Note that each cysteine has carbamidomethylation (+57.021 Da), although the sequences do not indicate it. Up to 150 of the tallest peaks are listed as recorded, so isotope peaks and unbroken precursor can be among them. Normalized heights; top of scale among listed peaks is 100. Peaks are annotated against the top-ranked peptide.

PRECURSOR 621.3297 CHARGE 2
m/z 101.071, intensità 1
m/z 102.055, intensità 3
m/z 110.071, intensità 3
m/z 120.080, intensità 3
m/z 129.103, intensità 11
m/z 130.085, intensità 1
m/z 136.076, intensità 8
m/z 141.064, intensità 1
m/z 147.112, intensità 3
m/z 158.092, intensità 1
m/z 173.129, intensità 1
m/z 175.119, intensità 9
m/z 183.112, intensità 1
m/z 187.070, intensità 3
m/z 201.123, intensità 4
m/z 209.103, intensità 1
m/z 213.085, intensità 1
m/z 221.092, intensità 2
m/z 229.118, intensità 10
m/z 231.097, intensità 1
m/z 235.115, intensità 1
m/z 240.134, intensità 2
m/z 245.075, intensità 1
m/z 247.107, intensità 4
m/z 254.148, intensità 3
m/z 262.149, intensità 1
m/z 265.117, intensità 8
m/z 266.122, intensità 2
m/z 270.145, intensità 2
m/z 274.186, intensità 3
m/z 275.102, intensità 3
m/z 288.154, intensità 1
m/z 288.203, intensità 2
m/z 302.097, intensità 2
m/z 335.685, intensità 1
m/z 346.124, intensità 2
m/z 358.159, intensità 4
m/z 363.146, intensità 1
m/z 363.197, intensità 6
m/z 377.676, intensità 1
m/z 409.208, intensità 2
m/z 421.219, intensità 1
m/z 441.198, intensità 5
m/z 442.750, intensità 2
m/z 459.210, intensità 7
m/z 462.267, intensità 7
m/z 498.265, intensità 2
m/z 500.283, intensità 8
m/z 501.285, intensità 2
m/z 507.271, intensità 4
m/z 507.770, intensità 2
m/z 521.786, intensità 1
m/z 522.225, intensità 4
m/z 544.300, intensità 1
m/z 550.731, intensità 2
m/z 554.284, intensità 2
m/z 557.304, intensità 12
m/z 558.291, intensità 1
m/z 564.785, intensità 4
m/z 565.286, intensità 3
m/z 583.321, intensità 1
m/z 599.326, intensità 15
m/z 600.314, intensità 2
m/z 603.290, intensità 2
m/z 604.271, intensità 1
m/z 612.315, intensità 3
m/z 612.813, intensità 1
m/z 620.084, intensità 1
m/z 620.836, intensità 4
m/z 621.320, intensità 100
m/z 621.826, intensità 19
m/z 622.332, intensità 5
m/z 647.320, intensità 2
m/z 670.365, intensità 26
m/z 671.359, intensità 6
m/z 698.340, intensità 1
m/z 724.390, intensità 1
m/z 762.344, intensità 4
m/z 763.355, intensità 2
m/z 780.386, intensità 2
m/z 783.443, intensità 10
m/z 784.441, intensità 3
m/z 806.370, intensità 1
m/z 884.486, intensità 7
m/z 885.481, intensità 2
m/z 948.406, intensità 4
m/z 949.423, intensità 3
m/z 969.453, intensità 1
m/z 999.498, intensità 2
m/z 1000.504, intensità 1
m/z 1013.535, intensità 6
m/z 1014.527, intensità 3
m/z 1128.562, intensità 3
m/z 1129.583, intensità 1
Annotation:
mz,ion
175.12,y1
262.15,y2
363.20,y3
462.27,y4
599.33,y5
670.37,y6
335.69,y6 2+
783.44,y7
884.49,y8
442.75,y8 2+
1013.54,y9
507.27,y9 2+
1128.56,y10
564.79,y10 2+
229.12,b2
358.16,b3
459.21,b4
780.39,b7
158.09,y1-NH3
498.27,y9-H2O 2+
441.20,b4-H2O
554.28,b5-H2O
201.12,a2
612.32,precursor-H2O 2+
209.10,int AH
213.09,int ET-H2O
231.10,int ET
245.08,int DE
270.15,int VTS-H2O
288.15,int VTS
346.12,int DET
102.06,Imm-E
110.07,Imm-H
507.77,y9 2+ isotope
565.29,y10 2+ isotope
612.81,precursor-H2O 2+ isotope
784.44,y7 isotope
What it could be:
1) LDETIAHVTSR - 99%
Modifications: none | Monoisotopic mass: 1240.6412 Da | Precursor mass error: +3.0 ppm | Bond coverage: 10 of 10 | Order not shown by the fragments: none

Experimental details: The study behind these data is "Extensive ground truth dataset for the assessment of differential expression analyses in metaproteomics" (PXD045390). Digest: trypsin. Peptides were fragmented with HCD and the spectra were recorded on Orbitrap Exploris 480.